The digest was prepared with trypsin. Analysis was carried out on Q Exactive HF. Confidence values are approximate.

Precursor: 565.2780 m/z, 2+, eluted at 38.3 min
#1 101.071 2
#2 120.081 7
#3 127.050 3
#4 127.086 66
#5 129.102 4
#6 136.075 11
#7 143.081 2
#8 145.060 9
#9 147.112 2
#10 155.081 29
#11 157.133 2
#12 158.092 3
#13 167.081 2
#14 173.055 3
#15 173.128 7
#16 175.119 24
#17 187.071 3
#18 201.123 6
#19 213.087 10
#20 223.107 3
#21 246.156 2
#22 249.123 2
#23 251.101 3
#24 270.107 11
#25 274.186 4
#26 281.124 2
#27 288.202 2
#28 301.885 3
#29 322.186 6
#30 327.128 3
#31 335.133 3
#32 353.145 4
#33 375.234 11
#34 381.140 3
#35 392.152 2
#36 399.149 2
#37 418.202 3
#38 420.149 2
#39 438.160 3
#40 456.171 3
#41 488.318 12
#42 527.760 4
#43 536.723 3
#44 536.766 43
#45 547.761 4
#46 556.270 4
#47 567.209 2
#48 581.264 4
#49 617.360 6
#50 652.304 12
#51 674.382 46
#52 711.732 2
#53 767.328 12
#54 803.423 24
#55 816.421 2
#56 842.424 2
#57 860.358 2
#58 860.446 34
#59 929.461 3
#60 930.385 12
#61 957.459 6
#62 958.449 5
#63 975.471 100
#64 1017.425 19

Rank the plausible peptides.
GPN[Deamidated]GEGELTVR
Estimated probability: 99%

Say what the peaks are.
mz,ion
127.086,a2
145.060,internal N[Deamidated]G-CO
155.081,b2
158.092,y1-NH3
173.055,internal N[Deamidated]G
173.128,internal TV-CO
175.119,y1
187.071,internal GE
201.123,internal TV
213.087,internal PN[Deamidated]
270.107,b3
274.186,y2
327.128,b4
375.234,y3
399.149,internal PN[Deamidated]GE
438.160,b5-H2O
456.171,b5
488.318,y4
527.760,y10-H2O++
536.766,y10++
556.270,p-H2O++
617.360,y5
674.382,y6
803.423,y7
860.446,y8
957.459,y9-H2O
958.449,y9-NH3
975.471,y9

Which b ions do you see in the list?
b2, b3, b4 and b5.